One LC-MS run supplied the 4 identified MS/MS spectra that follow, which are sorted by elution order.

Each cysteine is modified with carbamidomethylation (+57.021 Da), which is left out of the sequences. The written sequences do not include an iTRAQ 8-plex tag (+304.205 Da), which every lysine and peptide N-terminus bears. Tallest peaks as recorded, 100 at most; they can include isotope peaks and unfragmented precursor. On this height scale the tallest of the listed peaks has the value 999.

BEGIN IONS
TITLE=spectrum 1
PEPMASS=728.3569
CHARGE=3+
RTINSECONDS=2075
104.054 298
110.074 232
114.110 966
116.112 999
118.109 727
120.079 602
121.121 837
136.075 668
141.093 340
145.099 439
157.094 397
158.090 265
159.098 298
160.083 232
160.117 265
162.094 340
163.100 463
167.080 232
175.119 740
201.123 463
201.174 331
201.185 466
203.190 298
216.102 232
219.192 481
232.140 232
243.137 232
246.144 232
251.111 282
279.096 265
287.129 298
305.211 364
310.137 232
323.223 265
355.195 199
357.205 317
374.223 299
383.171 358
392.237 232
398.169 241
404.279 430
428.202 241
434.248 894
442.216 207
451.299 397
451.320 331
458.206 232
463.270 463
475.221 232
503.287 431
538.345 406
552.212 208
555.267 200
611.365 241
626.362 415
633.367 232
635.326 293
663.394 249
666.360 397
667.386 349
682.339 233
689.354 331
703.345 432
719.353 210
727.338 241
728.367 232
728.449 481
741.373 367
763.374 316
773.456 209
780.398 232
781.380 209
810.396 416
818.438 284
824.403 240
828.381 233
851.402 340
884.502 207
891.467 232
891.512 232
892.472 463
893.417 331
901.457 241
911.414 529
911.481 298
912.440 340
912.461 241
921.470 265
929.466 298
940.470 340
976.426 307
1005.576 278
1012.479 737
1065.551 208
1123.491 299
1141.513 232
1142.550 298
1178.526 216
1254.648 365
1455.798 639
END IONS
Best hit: SAYDSTIETMNYSQIR [confident]
Cleavages seen: 9 of 15
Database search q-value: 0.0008
Precursor neutral mass: 2182.049 Da
Fragment annotation: 175.119 (y1), 503.287 (y4), 666.360 (y5), 780.398 (y6), 1012.479 (y8), 1141.513 (y9), 392.237 (b1), 741.373 (b4), 929.466 (b6), 158.090 (y1-17), 763.374 (y6-17), 893.417 (y7-18), 810.396 (b5-18), 901.457 (a6), 104.054 (imm. M), 136.075 (imm. Y), 305.211 (tag ion), 114.110 (reporter ion), 116.112 (reporter ion), 118.109 (reporter ion), 121.121 (reporter ion)

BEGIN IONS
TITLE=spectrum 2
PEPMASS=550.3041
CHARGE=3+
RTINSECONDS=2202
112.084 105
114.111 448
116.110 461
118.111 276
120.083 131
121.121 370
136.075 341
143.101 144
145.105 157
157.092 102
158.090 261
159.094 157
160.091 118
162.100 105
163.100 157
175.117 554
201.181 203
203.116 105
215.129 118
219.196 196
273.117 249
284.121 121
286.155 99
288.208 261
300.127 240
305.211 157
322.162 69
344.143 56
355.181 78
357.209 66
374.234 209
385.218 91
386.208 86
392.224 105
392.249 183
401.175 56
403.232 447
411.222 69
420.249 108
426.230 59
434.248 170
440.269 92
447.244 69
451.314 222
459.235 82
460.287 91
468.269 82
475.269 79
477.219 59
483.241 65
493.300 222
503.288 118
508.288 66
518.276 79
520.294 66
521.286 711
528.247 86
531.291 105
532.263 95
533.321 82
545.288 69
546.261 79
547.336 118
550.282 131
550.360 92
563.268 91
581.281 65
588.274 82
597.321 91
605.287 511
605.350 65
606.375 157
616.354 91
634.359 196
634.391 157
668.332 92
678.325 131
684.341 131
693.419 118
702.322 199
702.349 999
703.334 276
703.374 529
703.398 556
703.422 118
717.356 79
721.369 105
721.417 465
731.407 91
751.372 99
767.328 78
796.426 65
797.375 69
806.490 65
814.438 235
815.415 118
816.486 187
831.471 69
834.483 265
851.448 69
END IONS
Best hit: SEISLLPSDIDR [confident]
Cleavages seen: 9 of 11
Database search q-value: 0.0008
Precursor neutral mass: 1647.890 Da
Fragment annotation: 175.117 (y1), 403.232 (y3), 605.287 (y5), 702.349 (y6), 815.415 (y7), 392.249 (b1), 521.286 (b2), 634.359 (b3), 721.417 (b4), 834.483 (b5), 158.090 (y1-17), 273.117 (y2-17), 385.218 (y3-18), 386.208 (y3-17), 588.274 (y5-17), 684.341 (y6-18), 616.354 (b3-18), 703.398 (b4-18), 816.486 (b5-18), 493.300 (a2), 606.375 (a3), 806.490 (a5), 344.143 (internal DID), 305.211 (tag ion), 114.111 (reporter ion), 116.110 (reporter ion), 118.111 (reporter ion), 121.121 (reporter ion)

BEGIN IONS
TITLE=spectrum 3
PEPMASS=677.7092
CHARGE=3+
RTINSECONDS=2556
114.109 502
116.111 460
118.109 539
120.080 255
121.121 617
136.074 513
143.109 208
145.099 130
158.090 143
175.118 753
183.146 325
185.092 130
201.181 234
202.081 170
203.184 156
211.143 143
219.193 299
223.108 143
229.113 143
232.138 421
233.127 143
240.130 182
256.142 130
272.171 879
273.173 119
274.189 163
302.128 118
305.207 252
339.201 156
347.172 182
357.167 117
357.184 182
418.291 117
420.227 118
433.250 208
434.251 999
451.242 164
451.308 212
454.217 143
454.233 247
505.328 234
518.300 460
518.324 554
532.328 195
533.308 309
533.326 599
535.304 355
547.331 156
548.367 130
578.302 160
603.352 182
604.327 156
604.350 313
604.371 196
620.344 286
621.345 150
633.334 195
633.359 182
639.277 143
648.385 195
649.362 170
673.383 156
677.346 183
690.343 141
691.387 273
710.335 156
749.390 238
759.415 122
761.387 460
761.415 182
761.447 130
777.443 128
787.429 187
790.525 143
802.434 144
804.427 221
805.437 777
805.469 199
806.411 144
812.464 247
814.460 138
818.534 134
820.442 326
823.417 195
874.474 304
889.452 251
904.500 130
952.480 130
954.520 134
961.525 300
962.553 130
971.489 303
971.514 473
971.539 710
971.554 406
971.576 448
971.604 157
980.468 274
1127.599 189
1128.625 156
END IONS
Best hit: EVASNVGVPLQDLMVR [confident]
Cleavages seen: 14 of 15
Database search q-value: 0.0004
Precursor neutral mass: 2030.106 Da
Fragment annotation: 175.118 (y1), 274.189 (y2), 518.300 (y4), 633.334 (y5), 761.387 (y6), 874.474 (y7), 971.539 (y8), 1127.599 (y10), 434.251 (b1), 533.326 (b2), 604.371 (b3), 691.387 (b4), 805.437 (b5), 904.500 (b6), 961.525 (b7), 158.090 (y1-17), 954.520 (y8-17), 673.383 (b4-18), 787.429 (b5-18), 505.328 (a2), 777.443 (a5), 339.201 (internal PLQ), 114.109 (reporter ion), 116.111 (reporter ion), 118.109 (reporter ion), 121.121 (reporter ion)

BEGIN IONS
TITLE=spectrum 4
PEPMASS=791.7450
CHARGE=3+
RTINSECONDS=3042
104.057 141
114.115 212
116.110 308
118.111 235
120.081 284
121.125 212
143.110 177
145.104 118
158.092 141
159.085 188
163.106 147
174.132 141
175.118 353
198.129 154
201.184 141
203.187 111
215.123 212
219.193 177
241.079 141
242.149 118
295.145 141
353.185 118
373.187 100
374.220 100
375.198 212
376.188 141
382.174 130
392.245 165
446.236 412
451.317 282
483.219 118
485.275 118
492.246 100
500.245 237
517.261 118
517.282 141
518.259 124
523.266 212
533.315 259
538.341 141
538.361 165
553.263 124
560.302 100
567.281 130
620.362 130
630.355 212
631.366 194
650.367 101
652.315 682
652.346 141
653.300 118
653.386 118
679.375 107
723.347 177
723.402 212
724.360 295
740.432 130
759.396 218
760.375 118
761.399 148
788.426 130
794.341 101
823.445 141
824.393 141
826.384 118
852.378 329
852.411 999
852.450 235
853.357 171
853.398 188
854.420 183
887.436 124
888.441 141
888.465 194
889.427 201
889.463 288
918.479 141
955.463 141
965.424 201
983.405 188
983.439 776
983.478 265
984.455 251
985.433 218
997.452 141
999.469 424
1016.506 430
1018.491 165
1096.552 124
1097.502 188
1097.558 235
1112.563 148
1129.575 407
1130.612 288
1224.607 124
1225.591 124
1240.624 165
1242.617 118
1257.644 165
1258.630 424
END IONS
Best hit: LDDGWNQIQFNLSDFTR [fairly confident]
Cleavages seen: 5 of 16
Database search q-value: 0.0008
Precursor neutral mass: 2372.213 Da
Fragment annotation: 175.118 (y1), 852.411 (y7), 999.469 (y8), 500.245 (y8(2+)), 1240.624 (y10), 533.315 (b2), 158.092 (y1-17), 826.384 (y13-17(2+)), 854.420 (y14-18(2+)), 620.362 (a3), 114.115 (reporter ion), 116.110 (reporter ion), 118.111 (reporter ion)

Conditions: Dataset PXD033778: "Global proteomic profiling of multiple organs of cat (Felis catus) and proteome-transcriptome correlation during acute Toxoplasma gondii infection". Sample origin: Felis catus. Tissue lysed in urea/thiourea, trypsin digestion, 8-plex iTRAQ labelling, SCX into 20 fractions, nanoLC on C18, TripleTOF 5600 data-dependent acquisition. The sample: time: 7 days post-infection. The peptides result from digestion with trypsin. The mass spectrometer was TripleTOF 5600.